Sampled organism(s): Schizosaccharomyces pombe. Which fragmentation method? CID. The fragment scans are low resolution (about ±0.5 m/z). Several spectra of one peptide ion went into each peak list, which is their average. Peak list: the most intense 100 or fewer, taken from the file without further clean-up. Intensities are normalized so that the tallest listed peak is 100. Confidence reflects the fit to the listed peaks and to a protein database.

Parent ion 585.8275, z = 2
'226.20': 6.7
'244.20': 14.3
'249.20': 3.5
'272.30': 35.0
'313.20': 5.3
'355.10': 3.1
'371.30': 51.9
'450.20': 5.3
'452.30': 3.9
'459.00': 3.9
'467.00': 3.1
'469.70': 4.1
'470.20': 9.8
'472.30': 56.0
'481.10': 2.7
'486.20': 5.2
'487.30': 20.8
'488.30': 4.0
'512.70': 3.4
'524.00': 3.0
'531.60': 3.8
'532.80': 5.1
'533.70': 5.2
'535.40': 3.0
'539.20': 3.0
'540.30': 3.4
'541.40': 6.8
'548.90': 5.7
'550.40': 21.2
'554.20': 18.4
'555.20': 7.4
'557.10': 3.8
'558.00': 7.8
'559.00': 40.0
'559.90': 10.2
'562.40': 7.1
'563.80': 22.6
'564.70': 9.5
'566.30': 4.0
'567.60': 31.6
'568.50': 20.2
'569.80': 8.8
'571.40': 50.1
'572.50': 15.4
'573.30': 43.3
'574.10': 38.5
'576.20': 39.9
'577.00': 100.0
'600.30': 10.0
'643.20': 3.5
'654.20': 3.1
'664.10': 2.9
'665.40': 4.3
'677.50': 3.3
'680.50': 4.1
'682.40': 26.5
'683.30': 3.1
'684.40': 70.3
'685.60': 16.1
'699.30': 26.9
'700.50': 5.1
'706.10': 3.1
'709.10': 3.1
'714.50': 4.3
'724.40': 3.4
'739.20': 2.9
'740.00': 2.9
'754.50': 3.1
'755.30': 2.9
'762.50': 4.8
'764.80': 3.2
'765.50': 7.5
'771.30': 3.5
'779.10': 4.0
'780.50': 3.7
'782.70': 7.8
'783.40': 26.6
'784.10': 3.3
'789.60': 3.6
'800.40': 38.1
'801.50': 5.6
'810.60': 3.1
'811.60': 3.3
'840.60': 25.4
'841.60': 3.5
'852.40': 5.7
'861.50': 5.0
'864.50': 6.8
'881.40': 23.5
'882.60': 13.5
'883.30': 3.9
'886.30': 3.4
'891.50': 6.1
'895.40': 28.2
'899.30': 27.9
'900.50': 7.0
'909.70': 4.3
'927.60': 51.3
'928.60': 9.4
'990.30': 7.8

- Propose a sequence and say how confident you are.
  * NESGVLVTVPR | almost certain, 99%

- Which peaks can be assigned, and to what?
  577.00: parent-H2O^2
684.40: y(6)
472.30: y(4)
371.30: y(3)
927.60: y(9)
571.40: y(5)
800.40: b(8)
272.30: y(2)
899.30: b(9)
699.30: b(7)
783.40: y(7) or b(8)-NH3
682.40: b(7)-NH3
840.60: y(8)
881.40: b(9)-H2O
487.30: b(5)
685.60: y(6) M+1
572.50: y(5) M+1
244.20: b(2)
882.60: b(9)-H2O M+1
600.30: b(6)
470.20: b(5)-NH3
928.60: y(9) M+1
765.50: y(7)-H2O
226.20: b(2)-H2O
801.50: b(8) M+1
313.20: b(3)-H2O
488.30: b(5) M+1
841.60: y(8) M+1
683.30: b(7)-NH3 M+1

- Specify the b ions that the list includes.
  b2, b5, b6, b7, b8 and b9.

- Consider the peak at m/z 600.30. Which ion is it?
  The ion b(6) gives the peak at m/z 600.30; it corresponds to the first 6 residues (NESGVL), charge 1+.

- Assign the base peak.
  m/z: 577.00 | Ion: parent-H2O^2 | Description: the whole peptide after loss of water